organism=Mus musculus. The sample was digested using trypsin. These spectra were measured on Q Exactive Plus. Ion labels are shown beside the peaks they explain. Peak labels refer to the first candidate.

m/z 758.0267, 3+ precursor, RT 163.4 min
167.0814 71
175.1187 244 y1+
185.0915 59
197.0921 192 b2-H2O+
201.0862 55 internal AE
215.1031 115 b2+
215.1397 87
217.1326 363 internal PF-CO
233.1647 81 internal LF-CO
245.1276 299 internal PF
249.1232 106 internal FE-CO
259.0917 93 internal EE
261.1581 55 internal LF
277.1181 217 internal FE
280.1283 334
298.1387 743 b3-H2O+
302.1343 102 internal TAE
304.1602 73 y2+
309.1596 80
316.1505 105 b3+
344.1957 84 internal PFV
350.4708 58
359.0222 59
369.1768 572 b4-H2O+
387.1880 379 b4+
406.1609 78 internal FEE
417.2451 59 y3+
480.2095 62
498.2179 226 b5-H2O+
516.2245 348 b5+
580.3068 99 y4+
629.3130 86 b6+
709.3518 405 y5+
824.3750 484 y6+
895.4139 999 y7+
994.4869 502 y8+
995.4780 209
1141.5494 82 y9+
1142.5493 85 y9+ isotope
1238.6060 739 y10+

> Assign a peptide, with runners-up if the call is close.
[Acetyl]-ATTAELFEEPFVADEYIER
How sure: 99%
Also possible: none

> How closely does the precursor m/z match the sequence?
Calculated m/z 758.0267 implies an error of 0.0 ppm.

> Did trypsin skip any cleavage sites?
Count: 0.

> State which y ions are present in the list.
y1, y2, y3, y4, y5, y6, y7, y8, y9 and y10.

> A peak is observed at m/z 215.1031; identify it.
m/z 215.1031 is identified as b2+, representing the first 2 residues (AT), charge 1+.